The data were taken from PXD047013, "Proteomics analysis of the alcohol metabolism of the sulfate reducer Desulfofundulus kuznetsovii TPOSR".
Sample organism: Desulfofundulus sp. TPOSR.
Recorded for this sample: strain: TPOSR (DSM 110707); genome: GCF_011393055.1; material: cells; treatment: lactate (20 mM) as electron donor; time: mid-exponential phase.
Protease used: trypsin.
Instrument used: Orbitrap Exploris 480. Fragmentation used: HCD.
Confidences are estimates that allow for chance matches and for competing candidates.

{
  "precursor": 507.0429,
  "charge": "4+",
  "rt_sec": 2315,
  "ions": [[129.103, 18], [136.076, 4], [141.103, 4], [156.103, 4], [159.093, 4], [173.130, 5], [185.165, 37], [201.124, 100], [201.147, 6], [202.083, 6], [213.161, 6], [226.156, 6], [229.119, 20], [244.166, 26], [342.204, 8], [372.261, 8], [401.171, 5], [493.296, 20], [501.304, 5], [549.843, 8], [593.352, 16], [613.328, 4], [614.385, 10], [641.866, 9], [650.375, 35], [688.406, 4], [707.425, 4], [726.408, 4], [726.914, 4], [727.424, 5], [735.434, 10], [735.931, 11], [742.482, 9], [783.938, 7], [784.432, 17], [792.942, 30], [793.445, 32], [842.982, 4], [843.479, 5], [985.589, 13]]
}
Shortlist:
  DILVDGLNSLGWKLEKPK	near certain
Modifications: none
Theoretical neutral mass: 2024.1306 Da
Source protein: LL-diaminopimelate aminotransferase (dapL, A0A1M6BR64)
Residues: 304-321
Order taken from the database: D1-I2, G11-W12, P17-K18
Assignments: [(244.166, "y2"), (372.261, "y3"), (501.304, "y4"), (614.385, "y5"), (742.482, "y6"), (985.589, "y8"), (493.296, "y8++"), (549.843, "y9++"), (593.352, "y10++"), (650.375, "y11++"), (735.434, "y13++"), (792.942, "y14++"), (229.119, "b2"), (342.204, "b3"), (613.328, "b6"), (726.408, "b7"), (129.103, "y1-H2O"), (226.156, "y2-H2O"), (641.866, "y11-NH3++"), (726.914, "y13-NH3++"), (783.938, "y14-H2O++"), (784.432, "y14-NH3++"), (201.124, "a2"), (185.165, "LV-CO internal"), (202.083, "NS internal"), (213.161, "LV internal"), (159.093, "Imm-W"), (735.931, "y13++ iso1"), (793.445, "y14++ iso1")]